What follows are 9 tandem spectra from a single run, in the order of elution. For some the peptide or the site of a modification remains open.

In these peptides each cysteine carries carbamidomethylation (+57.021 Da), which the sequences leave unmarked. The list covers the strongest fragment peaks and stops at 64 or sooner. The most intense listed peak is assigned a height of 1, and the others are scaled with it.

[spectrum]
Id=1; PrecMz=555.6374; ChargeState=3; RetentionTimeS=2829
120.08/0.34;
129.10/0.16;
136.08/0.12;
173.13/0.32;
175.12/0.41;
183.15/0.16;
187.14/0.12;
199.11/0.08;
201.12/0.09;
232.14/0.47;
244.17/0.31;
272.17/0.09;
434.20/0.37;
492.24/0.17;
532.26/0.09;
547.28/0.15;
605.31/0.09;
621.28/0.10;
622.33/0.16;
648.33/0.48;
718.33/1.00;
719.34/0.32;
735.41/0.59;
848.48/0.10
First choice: QTHAIALIVPEDTTR
P(correct): 90%
Elemental formula: C72H121N21O24; Intensity explained: 40%; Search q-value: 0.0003; Measured neutral mass: 1663.890 Da
Peaks accounted for: 175.12 -> y1, 492.24 -> y4, 621.28 -> y5, 718.33 -> y6, 622.33 -> b6, 735.41 -> b7, 605.31 -> b6-NH3

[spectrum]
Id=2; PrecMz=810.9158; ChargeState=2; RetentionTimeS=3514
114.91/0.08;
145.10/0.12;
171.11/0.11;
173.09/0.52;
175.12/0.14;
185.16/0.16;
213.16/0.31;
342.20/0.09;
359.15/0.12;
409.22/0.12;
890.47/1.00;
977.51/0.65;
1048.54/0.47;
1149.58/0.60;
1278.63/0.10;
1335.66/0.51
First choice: TALGETASPAALEAYR
P(correct): 99%
Elemental formula: C70H113N19O25; Intensity explained: 87%; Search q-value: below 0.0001; Protein match: ABC transporter permease (MLI01_02750, A0A4Y4B4H9); Measured neutral mass: 1619.817 Da
Peaks accounted for: 175.12 -> y1, 409.22 -> y3, 890.47 -> y8, 977.51 -> y9, 1048.54 -> y10, 1149.58 -> y11, 1278.63 -> y12, 1335.66 -> y13, 173.09 -> b2, 145.10 -> a2, 171.11 -> internal LG, 359.15 -> internal GETA

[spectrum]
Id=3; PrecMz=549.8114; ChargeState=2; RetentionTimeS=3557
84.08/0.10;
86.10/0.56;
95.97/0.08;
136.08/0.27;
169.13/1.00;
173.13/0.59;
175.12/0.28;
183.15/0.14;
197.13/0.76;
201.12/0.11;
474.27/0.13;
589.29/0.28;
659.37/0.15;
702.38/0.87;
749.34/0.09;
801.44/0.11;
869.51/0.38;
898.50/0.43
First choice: SLPVIDEVAR
P(correct): 99%
Elemental formula: C48H83N13O16; Intensity explained: 81%; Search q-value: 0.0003; Measured neutral mass: 1097.608 Da
Peaks accounted for: 175.12 -> y1, 474.27 -> y4, 589.29 -> y5, 702.38 -> y6, 801.44 -> y7, 898.50 -> y8, 201.12 -> b2, 173.13 -> a2, 169.13 -> internal PV-CO, 197.13 -> internal PV, 86.10 -> immonium L/I

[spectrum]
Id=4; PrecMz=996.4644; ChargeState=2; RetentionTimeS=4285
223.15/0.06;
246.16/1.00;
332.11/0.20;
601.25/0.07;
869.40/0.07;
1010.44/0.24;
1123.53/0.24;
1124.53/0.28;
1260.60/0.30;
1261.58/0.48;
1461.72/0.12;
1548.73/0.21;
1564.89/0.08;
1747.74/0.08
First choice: DDTLSSIHIEEYEVDAR
P(correct): 90%
Elemental formula: C84H130N22O34; Intensity explained: 70%; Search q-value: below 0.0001; Measured neutral mass: 1990.914 Da
Peaks accounted for: 246.16 -> y2, 1010.44 -> y8, 1123.53 -> y9, 1260.60 -> y10, 332.11 -> b3, 869.40 -> b8, 601.25 -> b6-H2O, 1124.53 -> y9 iso1

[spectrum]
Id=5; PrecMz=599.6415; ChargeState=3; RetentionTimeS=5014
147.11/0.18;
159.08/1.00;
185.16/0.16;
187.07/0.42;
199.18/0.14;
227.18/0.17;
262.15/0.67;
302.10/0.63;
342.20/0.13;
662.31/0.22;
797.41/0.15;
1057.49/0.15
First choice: DADLILVMEHGDIVEK
P(correct): 90%
Elemental formula: C78H129N19O27S; Intensity explained: 74%; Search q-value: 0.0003; Measured neutral mass: 1795.903 Da
Peaks accounted for: 147.11 -> y1, 797.41 -> y7, 1057.49 -> y9, 187.07 -> b2, 302.10 -> b3, 159.08 -> a2, 199.18 -> internal LI-CO, 227.18 -> internal LI, 342.20 -> internal DLI

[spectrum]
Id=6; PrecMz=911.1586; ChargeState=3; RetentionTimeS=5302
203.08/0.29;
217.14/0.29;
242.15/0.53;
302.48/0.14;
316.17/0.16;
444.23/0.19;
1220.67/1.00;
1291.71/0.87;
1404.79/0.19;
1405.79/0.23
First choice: AMLQVAESGGQAALIAPTEVLAGQHLR
P(correct): 60%
Measured neutral mass: 2730.454 Da
Peaks accounted for: 1220.67 -> y11, 1291.71 -> y12, 1404.79 -> y13, 203.08 -> b2, 316.17 -> b3, 444.23 -> b4, 242.15 -> internal LQ, 1405.79 -> y13 iso1

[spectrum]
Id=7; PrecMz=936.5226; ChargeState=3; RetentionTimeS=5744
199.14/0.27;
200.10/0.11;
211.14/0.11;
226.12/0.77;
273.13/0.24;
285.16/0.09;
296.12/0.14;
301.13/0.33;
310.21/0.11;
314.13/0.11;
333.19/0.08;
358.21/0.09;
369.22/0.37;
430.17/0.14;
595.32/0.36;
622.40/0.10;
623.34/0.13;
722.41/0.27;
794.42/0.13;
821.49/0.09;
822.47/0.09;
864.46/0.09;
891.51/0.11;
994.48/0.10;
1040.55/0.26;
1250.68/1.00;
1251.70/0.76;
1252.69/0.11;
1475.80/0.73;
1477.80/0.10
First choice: VVPSEPLVVAAAAQPQPIFVQAPEPPR
P(correct): 90%
Elemental formula: C130H207N33O36; Intensity explained: 69%; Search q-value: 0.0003; Measured neutral mass: 2806.546 Da
Peaks accounted for: 369.22 -> y3, 595.32 -> y5, 794.42 -> y7, 1040.55 -> y9, 1250.68 -> y11, 1475.80 -> y13, 199.14 -> b2, 722.41 -> b7, 821.49 -> b8, 864.46 -> y16-H2O²⁺, 200.10 -> internal AQ, 211.14 -> internal PL, 226.12 -> internal QP, 285.16 -> internal AAAA, 296.12 -> internal PSE-H2O, 310.21 -> internal PLV, 314.13 -> internal PSE, 358.21 -> internal PIF

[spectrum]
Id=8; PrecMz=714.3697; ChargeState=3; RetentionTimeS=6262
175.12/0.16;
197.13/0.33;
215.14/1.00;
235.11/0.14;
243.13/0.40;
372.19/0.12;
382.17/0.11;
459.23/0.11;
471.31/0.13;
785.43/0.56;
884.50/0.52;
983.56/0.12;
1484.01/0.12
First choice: EIFSFLEEYVVGQEPAKR
P(correct): 90%
Elemental formula: C99H149N23O30; Intensity explained: 85%; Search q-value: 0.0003; Protein match: ATP-dependent Clp protease ATP-binding subunit ClpX (clpX, A0A147FBJ6); Measured neutral mass: 2140.087 Da
Peaks accounted for: 175.12 -> y1, 471.31 -> y4, 785.43 -> y7, 884.50 -> y8, 983.56 -> y9, 243.13 -> b2, 372.19 -> b3-H2O, 459.23 -> b4-H2O, 215.14 -> a2, 235.11 -> internal FS

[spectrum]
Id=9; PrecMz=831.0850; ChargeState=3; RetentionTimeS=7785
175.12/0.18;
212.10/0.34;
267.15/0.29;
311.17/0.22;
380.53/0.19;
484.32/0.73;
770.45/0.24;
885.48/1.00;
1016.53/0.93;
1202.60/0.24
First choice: FFPNVTDVAGQLWMDANTPLVR
P(correct): 90%
Elemental formula: C114H171N29O32S; Intensity explained: 96%; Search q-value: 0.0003; Measured neutral mass: 2490.233 Da
Peaks accounted for: 175.12 -> y1, 484.32 -> y4, 770.45 -> y7, 885.48 -> y8, 1016.53 -> y9, 1202.60 -> y10, 267.15 -> a2, 212.10 -> internal PN, 311.17 -> internal PNV

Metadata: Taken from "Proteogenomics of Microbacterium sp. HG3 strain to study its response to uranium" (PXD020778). The sample comes from Microbacterium sp. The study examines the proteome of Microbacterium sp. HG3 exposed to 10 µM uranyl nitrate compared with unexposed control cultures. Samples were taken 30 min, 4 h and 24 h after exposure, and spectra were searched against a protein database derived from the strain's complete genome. Conditions of this sample: strain: HG3. The sample was digested using trypsin. Measured on Q Exactive HF.